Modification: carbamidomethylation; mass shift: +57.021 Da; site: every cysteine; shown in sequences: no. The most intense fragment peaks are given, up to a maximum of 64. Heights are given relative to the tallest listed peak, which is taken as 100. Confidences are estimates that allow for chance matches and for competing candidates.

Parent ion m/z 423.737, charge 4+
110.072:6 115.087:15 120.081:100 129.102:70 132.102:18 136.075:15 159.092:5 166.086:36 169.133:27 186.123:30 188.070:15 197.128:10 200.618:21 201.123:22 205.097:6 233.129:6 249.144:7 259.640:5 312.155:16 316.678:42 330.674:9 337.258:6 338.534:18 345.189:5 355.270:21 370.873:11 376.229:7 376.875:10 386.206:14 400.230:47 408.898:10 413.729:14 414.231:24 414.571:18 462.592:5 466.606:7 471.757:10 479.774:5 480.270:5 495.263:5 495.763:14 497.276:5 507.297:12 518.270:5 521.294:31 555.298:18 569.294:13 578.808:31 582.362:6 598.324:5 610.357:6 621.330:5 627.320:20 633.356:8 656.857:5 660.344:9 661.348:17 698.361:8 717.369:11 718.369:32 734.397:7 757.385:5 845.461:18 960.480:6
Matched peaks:
immonium F: 120.08
y1: 166.09
b8^2+: 413.73
b5-NH3: 495.26
b11-H2O^2+: 598.32
b6: 627.32
b12^2+: 656.86
b7: 698.36
Putative IDs:
1. AGRINDAKCKVVITF 90%
Formula: C74H126N22O21S; Explained intensity: 19%; Backbone bonds with an ion: 5 of 14; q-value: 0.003; Source protein: Acetyl-coenzyme A synthetase 2-like, mitochondrial (ACSS1, Q9NUB1); Residues: 205-219; Measured neutral mass: 1690.919 Da; Order taken from the database: A1-D6, C9-V12, I13-T14

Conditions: Derived from Homo sapiens. Recorded for this sample: material: prefrontal cortex, sarkosyl-insoluble filament extract; clinical group: FTLD-TDP type C; extract: sarkosyl-insoluble, chymotrypsin digest; fraction: 1. The sample was digested using chymotrypsin. Acquired on Q Exactive Plus with HCD.